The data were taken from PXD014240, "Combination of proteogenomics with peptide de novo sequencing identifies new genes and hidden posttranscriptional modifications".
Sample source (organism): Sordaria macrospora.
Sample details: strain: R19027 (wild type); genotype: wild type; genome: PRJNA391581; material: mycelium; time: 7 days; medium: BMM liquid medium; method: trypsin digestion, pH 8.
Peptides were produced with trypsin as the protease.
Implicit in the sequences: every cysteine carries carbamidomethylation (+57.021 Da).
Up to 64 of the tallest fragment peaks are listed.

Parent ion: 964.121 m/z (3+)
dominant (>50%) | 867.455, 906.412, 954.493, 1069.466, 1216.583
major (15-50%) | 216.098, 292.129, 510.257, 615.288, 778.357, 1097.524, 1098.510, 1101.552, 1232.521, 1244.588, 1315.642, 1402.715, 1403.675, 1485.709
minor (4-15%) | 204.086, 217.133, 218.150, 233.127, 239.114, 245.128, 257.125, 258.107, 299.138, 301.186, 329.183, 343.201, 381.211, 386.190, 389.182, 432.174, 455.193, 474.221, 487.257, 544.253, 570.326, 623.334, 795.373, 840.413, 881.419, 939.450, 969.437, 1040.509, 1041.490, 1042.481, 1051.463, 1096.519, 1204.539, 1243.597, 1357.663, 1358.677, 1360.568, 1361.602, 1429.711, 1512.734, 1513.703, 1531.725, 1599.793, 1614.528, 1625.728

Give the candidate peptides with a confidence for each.
FTHSAAYQYYQQSVDFSPFIEYAK - firm

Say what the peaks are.
y10: 1216.58
y7: 867.46
b9: 1069.47
b8: 906.41
y8: 954.49
y21-NH3²⁺: 1244.59
y9: 1101.55
y11: 1315.64
b7: 778.36
y12: 1402.72
internal YQ: 292.13
b6: 615.29
b10: 1232.52
y4: 510.26
y5: 623.33
y3: 381.21
internal PF: 245.13
b9-H2O: 1051.46
internal QQ: 257.13
internal YQY: 455.19
b6-H2O²⁺: 299.14
y13-NH3: 1513.70
b5: 544.25
internal PFIE: 487.26
y2: 218.15
a10: 1204.54
y13-H2O: 1512.73
internal PF-CO: 217.13
b3: 386.19
internal TH: 239.11
Likely co-fragmented peptide: SGAILGAIFGTGTNGAYVEK [z=2] - b3 216.10, b4 329.18, b7 570.33, y11 1096.52, y12 1243.60